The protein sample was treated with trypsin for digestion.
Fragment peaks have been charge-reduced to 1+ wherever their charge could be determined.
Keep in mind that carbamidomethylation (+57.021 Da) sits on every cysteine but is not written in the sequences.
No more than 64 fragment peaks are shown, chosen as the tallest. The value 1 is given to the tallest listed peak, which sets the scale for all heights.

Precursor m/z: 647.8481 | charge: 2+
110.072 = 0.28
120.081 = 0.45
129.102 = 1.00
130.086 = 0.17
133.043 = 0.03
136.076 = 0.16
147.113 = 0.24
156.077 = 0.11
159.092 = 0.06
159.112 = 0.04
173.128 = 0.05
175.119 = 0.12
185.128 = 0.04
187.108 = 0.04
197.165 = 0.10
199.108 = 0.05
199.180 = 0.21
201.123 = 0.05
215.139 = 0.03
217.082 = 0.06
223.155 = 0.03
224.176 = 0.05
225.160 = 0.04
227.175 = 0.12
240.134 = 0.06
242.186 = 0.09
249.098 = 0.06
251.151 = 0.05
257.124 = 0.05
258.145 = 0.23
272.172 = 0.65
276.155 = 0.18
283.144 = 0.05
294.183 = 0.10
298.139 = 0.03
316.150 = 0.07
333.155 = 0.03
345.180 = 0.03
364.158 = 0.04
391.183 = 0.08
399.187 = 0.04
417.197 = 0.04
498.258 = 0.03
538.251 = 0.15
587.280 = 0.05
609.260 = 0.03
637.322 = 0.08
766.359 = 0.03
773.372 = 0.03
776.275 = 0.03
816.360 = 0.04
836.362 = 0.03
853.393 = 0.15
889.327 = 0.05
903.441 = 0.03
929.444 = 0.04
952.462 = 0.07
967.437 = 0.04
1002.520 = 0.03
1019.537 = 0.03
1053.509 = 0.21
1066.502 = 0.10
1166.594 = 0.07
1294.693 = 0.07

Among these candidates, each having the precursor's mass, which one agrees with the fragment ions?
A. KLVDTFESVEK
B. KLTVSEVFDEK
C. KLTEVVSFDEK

Answer: B (KLTVSEVFDEK).

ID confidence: almost certain, 99%
Peak identities: 120.081 (imm F), 129.102 (y1-H2O), 130.086 (y1-NH3), 147.113 (y1), 224.176 (b2-H2O), 225.160 (b2-NH3), 242.186 (b2), 258.145 (y2-H2O), 276.155 (y2), 298.139 (int(VSE-H2O)), 316.150 (int(VSE)), 391.183 (y3), 417.197 (int(TVSE)), 538.251 (y4), 637.322 (y5), 766.359 (y6), 836.362 (y7-NH3), 853.393 (y7), 952.462 (y8), 1002.520 (b9-NH3), 1019.537 (b9), 1053.509 (y9), 1166.594 (y10), 1294.693 (parent)